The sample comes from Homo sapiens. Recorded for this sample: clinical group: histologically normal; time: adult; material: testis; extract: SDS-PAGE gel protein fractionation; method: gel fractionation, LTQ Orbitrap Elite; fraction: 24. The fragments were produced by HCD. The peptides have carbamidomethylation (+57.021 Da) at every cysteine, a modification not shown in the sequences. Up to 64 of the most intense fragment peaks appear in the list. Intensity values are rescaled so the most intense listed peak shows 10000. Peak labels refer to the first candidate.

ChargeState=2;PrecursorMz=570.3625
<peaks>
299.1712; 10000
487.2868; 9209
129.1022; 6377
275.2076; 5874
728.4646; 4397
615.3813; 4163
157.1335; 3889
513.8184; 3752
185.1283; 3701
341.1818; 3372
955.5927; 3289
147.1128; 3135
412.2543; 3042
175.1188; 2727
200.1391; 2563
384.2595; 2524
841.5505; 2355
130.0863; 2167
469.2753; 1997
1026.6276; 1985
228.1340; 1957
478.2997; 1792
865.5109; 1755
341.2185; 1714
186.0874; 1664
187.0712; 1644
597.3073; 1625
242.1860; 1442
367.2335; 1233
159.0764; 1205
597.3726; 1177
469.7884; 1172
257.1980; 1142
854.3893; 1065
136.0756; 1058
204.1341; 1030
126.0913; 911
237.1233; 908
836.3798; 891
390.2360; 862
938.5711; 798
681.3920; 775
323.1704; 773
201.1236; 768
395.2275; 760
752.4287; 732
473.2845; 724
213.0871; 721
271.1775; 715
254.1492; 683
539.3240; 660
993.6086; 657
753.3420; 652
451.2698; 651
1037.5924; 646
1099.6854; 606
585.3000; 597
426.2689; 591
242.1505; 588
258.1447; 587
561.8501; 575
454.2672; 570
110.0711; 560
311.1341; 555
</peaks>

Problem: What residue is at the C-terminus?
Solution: Lysine [K].

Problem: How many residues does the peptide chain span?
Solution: The peptide is 10 residues long.

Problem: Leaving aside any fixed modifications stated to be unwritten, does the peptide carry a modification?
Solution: Yes. Modification list: deamidation on N8.

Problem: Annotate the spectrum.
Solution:
y1	147.11
y2	275.21
y3	390.24
y4	487.29
y5	615.38
y6	728.46
y7	841.55
y8	955.59
y8^2	478.30
y9	1026.63
y9^2	513.82
b2	185.13
b3	299.17
b4	412.25
b8	865.51
b9	993.61
y1-H2O	129.10
y1-NH3	130.09
y2-H2O	257.20
y4-H2O	469.28
y8-NH3	938.57
y8-NH3^2	469.79
b4-NH3	395.23
b7-NH3^2	367.23
a2	157.13
a3	271.18
a4	384.26
parent-NH3^2	561.85
internal-AN	186.09
internal-NI-CO	200.14
internal-PN[+0.9840]	213.09
internal-NI	228.13
internal-LK	242.19
internal-KPN[+0.9840]	341.18
internal-NIL	341.22
internal-LKPN[+0.9840]	454.27

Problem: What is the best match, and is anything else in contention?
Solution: LANILKPN[+0.9840]KK (very high, 99%)

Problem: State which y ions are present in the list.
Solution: y1, y2, y3, y4, y5, y6, y7, y8 and y9.

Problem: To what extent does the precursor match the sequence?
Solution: The mass error is +2.7 ppm, as the calculated m/z is 570.3610.

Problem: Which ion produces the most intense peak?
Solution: m/z 299.1712 represents b3, namely the first 3 residues (LAN), charge 1+.

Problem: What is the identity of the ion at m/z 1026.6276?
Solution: The m/z 1026.6276 peak is y9, meaning the last 9 residues (ANILKPNKK), charge 1+.